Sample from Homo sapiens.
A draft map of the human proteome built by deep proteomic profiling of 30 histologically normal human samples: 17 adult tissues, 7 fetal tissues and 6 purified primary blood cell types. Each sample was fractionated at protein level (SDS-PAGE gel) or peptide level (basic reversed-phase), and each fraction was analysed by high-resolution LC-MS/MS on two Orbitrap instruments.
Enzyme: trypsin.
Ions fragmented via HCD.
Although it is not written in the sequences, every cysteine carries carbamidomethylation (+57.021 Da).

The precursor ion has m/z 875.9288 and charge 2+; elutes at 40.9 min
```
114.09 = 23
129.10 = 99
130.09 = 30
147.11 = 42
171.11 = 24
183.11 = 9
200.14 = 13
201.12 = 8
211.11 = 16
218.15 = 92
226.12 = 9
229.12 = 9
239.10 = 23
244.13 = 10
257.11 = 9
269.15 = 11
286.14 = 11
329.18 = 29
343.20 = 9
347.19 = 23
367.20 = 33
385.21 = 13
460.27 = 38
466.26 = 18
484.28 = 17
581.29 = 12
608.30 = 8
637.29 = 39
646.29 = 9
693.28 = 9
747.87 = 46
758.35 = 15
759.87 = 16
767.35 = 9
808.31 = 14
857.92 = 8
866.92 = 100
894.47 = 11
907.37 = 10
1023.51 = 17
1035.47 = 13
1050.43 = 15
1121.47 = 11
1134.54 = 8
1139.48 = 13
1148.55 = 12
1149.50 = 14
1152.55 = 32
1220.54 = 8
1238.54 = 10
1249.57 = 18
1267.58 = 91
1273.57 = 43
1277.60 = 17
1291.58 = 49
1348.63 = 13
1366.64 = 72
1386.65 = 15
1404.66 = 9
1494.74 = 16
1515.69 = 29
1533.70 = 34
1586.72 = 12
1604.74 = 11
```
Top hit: [Acetyl]-VDKVDEERYDIEAK
Assignment confidence: 0.99
Monoisotopic mass: 1749.8421 Da | Precursor error: +0.5 ppm | Bonds covered: 10 of 13
Ions assigned: parent-H2O++ at 866.92; y1-H2O+ at 129.10; y2+ at 218.15; y10+ at 1267.58; y11+ at 1366.64; b10+ at 1291.58; y12++ at 747.87; b10-H2O+ at 1273.57; y1+ at 147.11; b10-H2O++ at 637.29; y4+ at 460.27; b12+ at 1533.70; b3-H2O+ at 367.20; y9+ at 1152.55; y1-NH3+ at 130.09; y3-H2O+ at 329.18; b12-H2O+ at 1515.69; a1+ at 114.09; y3+ at 347.19; b2-H2O+ at 239.10; y10-H2O+ at 1249.57; b4-H2O+ at 466.26; y8+ at 1023.51; b4+ at 484.28; y12+ at 1494.74; b11-H2O+ at 1386.65; b12-H2O++ at 758.35; b3+ at 385.21; y2-H2O+ at 200.14; y11-H2O+ at 1348.63; b13-H2O+ at 1586.72; b5-H2O+ at 581.29; b13+ at 1604.74; y7+ at 894.47; DK internal at 244.13; b11+ at 1404.66; b12++ at 767.35; a2+ at 229.12; b10++ at 646.29; DKV internal at 343.20; b2+ at 257.11; y9-H2O+ at 1134.54; y2-NH3+ at 201.12